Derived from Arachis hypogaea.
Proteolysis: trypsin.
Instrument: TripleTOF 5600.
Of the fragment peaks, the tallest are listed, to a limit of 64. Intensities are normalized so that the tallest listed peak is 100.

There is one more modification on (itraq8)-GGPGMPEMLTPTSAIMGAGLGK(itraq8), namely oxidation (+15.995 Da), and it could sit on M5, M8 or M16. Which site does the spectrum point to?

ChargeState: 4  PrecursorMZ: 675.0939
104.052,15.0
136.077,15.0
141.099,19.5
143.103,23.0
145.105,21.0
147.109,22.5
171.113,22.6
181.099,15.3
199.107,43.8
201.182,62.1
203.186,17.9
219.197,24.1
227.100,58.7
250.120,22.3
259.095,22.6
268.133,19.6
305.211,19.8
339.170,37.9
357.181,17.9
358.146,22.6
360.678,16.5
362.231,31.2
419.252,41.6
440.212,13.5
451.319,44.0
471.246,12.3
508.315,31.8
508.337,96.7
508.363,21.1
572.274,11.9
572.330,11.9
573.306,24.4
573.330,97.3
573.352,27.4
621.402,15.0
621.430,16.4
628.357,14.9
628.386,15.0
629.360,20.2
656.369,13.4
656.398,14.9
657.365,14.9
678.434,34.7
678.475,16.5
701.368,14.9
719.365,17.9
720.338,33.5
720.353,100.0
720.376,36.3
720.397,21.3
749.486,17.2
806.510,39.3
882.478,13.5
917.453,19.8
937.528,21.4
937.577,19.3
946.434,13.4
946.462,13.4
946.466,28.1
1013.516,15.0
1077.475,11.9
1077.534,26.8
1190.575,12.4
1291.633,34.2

The answer is M5, corresponding to (itraq8)-GGPGM(ox)PEMLTPTSAIMGAGLGK(itraq8). ion(s): b5 at 720.376 and b7 at 946.462 | fits: M5 | does not fit: M8. The signal assigned to b5 at 720.376, y7 at 937.528 and b10 at 1291.633 is compatible with M5 and not with M16.

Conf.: almost certain, 99%
Fragment annotation: imm M (104.052), tag ion (305.211), internal PEM (358.146), b1 (362.231), b2 (419.252), y1 (451.319), y2 (508.337), internal PEMLT (572.274), b4 (573.330), y3 (621.430), b5-CH4SO (656.369), y4 (678.434), b5 (720.376), y5 (749.486), y6 (806.510), y7 (937.528), b7 (946.462), b9 (1190.575), b10 (1291.633)